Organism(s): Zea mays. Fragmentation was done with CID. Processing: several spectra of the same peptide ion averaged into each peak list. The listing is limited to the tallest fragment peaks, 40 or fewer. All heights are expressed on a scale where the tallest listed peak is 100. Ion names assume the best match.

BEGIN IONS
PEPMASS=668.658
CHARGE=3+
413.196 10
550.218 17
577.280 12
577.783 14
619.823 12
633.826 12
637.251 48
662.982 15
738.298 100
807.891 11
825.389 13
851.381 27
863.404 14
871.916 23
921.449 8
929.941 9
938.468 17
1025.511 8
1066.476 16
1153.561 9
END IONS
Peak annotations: y(4)+ 550.218, y(5)+ +S 637.251, y(6)+ +T 738.298, y(7)+ +L 851.381, y(9)+ +SQ 1066.476, y(14)++ 807.891, y(15)++ +Q 871.916, b(7)+ 825.389, b(7)++ 413.196, b(8)+ +I 938.468, b(9)+ +S 1025.511, b(10)+ +Q 1153.561, b(10)++ 577.280, b(11)++ +L 633.826, y(15)-NH3++ 863.404, b(8)-NH3+ 921.449, precursor-NH3+++ 662.982, b(10)++ isotope 577.783
Peptide call: FNQQAHVISQLTSDMER, 0.99
Calculated mass: 2002.9531 Da
Bond coverage: 9 of 16